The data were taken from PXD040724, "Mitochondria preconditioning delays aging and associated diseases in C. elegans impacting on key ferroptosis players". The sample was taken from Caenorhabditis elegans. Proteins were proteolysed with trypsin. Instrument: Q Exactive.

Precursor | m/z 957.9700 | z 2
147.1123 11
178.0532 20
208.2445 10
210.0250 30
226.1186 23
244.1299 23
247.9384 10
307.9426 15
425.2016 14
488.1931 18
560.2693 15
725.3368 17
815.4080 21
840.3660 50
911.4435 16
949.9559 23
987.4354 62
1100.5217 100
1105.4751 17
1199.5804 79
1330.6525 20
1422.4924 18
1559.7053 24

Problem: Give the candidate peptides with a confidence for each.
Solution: {"DKLNNMVLFDQATYDK": "99%"}

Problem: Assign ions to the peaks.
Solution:
| m/z | ion |
|---|---|
| 1100.52 | y9 |
| 1199.58 | y10 |
| 987.44 | y8 |
| 840.37 | y7 |
| 226.12 | b2-H2O |
| 244.13 | b2 |
| 815.41 | b7 |
| 1330.65 | y11 |
| 725.34 | y6 |
| 425.20 | y3 |
| 147.11 | y1 |

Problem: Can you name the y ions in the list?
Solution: y1, y3, y6, y7, y8, y9, y10 and y11.

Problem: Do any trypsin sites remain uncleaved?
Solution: 1, on the C-terminal side of K2.

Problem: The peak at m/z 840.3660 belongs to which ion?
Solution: m/z 840.3660 is labelled y7, which refers to the last 7 residues (DQATYDK), charge 1+.

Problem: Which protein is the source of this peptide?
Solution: Small ribosomal subunit protein eS25 (rps-25, P52821), residues 38 to 53.